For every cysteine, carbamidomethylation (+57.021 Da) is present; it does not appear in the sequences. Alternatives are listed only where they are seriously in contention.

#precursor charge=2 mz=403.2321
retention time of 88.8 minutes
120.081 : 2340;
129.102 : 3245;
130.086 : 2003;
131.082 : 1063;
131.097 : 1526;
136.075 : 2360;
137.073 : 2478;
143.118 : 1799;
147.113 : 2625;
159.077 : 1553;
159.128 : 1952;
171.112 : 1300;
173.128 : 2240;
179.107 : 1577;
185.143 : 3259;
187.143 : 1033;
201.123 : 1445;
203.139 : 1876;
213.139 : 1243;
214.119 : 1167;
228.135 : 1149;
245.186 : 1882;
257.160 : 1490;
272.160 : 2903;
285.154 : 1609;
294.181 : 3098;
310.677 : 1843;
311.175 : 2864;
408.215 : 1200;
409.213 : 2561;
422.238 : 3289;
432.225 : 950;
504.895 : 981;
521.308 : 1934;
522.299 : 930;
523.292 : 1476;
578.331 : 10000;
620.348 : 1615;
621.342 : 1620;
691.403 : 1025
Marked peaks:
- y6, 578.331
- y4, 422.238
- y1-H2O, 129.102
- y2, 294.181
- y1, 147.113
- imm(F), 120.081
- y1-NH3, 130.086
- y5, 521.308
- b4, 285.154
- a4, 257.160
- internal GVG, 214.119
- b3, 228.135
- y7, 691.403
Candidate peptides:
1) GGIGVGAFK, 99%
Modified residues: none; Elemental formula: C37H60N10O10; Calculated mass: 804.4494 Da; Mass error: +0.3 ppm; Explained intensity: 42%; Cleavages seen: 6 of 8; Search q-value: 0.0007; Order not fixed by the main ion series: G6-A7

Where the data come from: The sample comes from Physcomitrium patens. Sample conditions: material: protonema; treatment: high light; time: 1 h; mixed genotypes: wild type background (plastid roGFP2 sensor line) and gr1 knockout. Peptides were generated by digestion with trypsin. Instrument: Q Exactive; fragmentation: HCD.